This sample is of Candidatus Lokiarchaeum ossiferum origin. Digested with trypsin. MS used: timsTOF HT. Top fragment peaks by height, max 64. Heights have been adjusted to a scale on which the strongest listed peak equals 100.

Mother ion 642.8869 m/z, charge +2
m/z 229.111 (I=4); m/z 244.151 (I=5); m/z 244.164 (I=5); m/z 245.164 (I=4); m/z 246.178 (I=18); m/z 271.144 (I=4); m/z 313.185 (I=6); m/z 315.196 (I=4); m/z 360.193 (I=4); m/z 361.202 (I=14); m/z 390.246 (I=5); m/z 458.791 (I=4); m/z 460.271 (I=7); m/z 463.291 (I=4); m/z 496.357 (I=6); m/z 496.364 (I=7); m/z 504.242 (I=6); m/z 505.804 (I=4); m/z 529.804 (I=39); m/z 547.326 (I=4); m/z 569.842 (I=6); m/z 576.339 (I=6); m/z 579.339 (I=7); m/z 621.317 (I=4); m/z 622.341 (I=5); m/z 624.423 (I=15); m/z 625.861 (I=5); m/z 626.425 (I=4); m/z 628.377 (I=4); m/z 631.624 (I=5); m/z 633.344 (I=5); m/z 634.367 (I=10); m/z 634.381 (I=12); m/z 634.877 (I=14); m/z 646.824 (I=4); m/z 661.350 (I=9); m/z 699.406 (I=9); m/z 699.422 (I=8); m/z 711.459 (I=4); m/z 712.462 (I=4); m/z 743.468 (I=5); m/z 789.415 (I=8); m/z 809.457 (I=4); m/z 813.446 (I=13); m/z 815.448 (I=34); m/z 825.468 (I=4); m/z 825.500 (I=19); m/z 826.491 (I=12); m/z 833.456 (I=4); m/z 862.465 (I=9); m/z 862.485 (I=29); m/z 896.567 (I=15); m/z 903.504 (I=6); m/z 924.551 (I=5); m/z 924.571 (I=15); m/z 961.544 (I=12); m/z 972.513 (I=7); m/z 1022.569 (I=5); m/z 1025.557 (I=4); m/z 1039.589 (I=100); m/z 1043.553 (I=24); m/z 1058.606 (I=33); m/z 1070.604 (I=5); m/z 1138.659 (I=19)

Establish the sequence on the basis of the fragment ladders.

The precursor ion (m/z 642.8869, charge 2+) has a neutral mass of 1283.759 Da.

y ladder, starting at 19.018 for water plus a proton, read from the C-terminus:
y2 246.178: +227.160 = tentatively K + V, order unknown
y3 361.202: +115.024 = D
y4 460.271: +99.069 = V
y6 661.350: +201.079 = tentatively N + S, order unknown
y7 789.415: +128.065 = Q
Going from the last y ion to the whole peptide (MH+): 495.35 = a gap that this step does not resolve

The b series goes from the N-terminus, and its starting value is a proton (1.007):
b(n) 496.357: +495.350 = a gap that this step does not resolve
b(n) 624.423: +128.066 = Q
b(n) 711.459: +87.036 = S
b(n) 825.500: +114.041 = N
b(n) 924.571: +99.071 = V
b(n) 1039.589: +115.018 = D
b(n) 1138.659: +99.070 = V
Remainder from the last b ion to MH+ minus water: 128.10 = K

Putting the steps together: <495.350>QSNVDVK. This is not a full sequence.

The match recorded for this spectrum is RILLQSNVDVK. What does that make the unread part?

RILL accounts for the 495.350 gap (calc. 495.353).
The peptide's calculated mass is 1283.756 Da.

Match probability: 99%
Assignments: 246.178 y2; 361.202 y3; 460.271 y4; 496.357 b4; 569.842 b10++; 624.423 b5; 634.367 parent-NH3++; 661.350 y6; 711.459 b6; 789.415 y7; 825.500 b7; 896.567 a8; 924.571 b8; 1022.569 b9-NH3; 1039.589 b9; 1138.659 b10
Likely interfering peptide: EVPVYAIRDPK, charge 2, m/z 643.86; its peaks: 244.164 y2; 628.377 y5; 961.544 y8; 1043.553 b9; 1058.606 y9